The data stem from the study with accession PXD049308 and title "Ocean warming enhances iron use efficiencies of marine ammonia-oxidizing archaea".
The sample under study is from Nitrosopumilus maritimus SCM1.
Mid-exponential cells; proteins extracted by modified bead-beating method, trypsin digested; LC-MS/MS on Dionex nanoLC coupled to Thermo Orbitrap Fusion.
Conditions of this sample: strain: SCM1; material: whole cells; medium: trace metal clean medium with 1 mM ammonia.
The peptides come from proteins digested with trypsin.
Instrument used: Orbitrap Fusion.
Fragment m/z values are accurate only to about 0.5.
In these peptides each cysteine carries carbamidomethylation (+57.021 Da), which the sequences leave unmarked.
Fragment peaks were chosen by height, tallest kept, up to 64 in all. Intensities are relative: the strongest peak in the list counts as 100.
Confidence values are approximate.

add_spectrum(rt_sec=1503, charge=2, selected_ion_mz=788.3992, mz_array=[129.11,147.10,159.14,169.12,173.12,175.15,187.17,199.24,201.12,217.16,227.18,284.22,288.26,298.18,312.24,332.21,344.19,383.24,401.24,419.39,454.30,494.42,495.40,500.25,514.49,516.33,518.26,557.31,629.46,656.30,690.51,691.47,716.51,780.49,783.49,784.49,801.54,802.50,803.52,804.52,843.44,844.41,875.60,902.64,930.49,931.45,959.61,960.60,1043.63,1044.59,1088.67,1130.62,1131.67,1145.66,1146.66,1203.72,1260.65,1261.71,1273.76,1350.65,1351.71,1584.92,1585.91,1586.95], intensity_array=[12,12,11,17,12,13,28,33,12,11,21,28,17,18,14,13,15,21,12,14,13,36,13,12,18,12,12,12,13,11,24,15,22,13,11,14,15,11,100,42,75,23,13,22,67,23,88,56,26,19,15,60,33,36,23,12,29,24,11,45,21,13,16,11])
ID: VSEDGEGVSSDLIIR
Confidence: confident
Other contenders: none
Mods: none
Formula: C65H110N18O27
Calculated mass: 1574.7788 Da
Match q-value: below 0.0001
Taxon: Nitrosopumilus maritimus
Order not shown by the fragments: V1-S2
Explained peaks: 175.15 = y1; 288.26 = y2; 401.24 = y3; 514.49 = y4; 629.46 = y5; 716.51 = y6; 803.52 = y7; 902.64 = y8; 959.61 = y9; 1088.67 = y10; 1145.66 = y11; 1260.65 = y12; 187.17 = b2; 383.24 = y3-H2O; 169.12 = b2-H2O; 298.18 = b3-H2O; 656.30 = b7-H2O; 159.14 = a2; 804.52 = y7 iso1; 960.60 = y9 iso1; 1146.66 = y11 iso1; 1261.71 = y12 iso1